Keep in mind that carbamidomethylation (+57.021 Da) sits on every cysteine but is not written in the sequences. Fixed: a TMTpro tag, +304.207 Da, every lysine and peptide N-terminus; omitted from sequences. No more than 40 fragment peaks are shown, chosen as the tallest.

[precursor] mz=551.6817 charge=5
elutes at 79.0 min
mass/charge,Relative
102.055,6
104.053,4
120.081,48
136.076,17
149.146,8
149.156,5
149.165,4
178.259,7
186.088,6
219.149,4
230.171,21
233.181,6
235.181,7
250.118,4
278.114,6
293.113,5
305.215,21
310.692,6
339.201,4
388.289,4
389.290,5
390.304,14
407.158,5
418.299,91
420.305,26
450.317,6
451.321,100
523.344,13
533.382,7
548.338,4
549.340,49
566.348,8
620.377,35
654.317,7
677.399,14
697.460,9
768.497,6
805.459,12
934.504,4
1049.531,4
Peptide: LMAGQEDSNGCINYEAFVK
ID confidence: 0.99
Modified residues: only the fixed ones; Formula: C107[13C]14H190N26[15N]4O38S2; Theoretical neutral mass: 2753.3650 Da; Taxon: Mus musculus; Stretches of unproven order: S8-E15, F17-V18
Assigned peaks:
451.32  y1 +K
697.46  y3 +FV
768.50  y4 +A
418.30  b1 +L
549.34  b2 +M
620.38  b3 +A
677.40  b4 +G
805.46  b5 +Q
934.50  b6 +E
1049.53  b7 +D
390.30  a1
186.09  int GQ
250.12  int NY-28
278.11  int NY
293.11  int YE
407.16  int NYE
102.06  immonium E
104.05  immonium M
120.08  immonium F
136.08  immonium Y
305.22  tag ion

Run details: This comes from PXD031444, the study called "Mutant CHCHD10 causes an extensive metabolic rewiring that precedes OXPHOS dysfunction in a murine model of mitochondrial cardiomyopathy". The sample was sourced from Mus musculus. Experimental condition: material: heart. Protein digestion was performed with trypsin. Which instrument and fragmentation? Orbitrap Fusion Lumos and HCD.